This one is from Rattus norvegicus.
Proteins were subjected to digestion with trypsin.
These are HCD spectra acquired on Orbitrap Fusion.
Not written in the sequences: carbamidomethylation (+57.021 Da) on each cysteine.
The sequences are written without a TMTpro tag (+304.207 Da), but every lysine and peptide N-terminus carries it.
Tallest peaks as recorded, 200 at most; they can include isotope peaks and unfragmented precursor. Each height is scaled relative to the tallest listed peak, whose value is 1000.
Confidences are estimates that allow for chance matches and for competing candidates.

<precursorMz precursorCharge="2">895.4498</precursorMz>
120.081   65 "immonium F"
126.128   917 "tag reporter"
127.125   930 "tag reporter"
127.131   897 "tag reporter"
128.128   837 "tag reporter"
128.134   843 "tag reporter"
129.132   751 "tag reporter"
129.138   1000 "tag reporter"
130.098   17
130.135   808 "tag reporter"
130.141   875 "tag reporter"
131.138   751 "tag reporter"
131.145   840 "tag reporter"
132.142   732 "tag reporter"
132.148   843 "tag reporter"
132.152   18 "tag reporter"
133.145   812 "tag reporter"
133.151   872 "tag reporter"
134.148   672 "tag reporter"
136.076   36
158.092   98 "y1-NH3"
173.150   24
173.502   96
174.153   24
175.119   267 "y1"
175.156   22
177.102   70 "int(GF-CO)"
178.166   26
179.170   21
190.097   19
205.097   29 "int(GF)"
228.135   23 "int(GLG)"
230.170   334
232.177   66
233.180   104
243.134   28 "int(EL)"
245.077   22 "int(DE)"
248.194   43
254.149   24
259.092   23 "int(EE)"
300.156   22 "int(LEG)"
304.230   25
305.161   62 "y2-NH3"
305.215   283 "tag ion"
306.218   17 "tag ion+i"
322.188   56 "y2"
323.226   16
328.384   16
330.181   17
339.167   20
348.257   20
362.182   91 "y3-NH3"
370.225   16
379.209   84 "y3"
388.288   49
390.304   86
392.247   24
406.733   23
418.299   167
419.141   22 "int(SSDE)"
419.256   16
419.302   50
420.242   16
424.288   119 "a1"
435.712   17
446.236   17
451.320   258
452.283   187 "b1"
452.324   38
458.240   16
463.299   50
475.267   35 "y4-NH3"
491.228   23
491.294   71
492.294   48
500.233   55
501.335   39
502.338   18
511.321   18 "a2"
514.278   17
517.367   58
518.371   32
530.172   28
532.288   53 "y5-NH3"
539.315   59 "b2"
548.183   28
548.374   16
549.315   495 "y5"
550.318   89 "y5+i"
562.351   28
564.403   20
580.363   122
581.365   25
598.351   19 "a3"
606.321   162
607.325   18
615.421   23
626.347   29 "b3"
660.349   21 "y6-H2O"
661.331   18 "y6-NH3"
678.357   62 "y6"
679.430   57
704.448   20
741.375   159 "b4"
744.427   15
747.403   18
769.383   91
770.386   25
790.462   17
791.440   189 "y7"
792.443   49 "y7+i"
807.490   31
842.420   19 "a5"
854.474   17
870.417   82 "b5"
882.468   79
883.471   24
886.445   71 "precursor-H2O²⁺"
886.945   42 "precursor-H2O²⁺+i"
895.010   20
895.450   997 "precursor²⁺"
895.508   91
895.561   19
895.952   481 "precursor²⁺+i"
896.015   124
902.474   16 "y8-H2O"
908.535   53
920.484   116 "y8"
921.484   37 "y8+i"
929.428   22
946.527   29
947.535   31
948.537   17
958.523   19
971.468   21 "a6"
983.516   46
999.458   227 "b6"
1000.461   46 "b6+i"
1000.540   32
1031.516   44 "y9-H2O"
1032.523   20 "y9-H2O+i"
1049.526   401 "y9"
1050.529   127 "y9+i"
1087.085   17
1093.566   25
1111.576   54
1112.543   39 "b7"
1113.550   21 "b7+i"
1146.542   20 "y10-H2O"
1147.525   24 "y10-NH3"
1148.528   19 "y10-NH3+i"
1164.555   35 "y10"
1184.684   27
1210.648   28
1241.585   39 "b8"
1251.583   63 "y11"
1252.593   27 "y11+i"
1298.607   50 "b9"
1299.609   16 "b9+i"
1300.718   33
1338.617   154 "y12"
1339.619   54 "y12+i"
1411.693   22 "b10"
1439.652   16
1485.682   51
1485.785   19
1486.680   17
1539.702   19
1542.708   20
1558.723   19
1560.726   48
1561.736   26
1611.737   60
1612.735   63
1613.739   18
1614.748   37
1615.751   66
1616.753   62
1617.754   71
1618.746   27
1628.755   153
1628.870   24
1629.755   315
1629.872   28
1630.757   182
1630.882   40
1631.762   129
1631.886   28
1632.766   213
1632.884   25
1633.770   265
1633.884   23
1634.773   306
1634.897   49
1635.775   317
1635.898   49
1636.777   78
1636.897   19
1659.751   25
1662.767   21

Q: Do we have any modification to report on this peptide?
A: No reportable modification.

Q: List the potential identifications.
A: FSSDEELEGLGFR - 99%
Probable co-eluting peptide: WDYLTQVEK, 2+, precursor 895.50. Ions: 451.320: y1; 580.363: y2; 606.321: b2; 679.430: y3; 769.383: b3; 807.490: y4; 882.468: b4; 908.535: y5; 983.516: b5; 1111.576: b6; 1184.684: y7; 1210.648: b7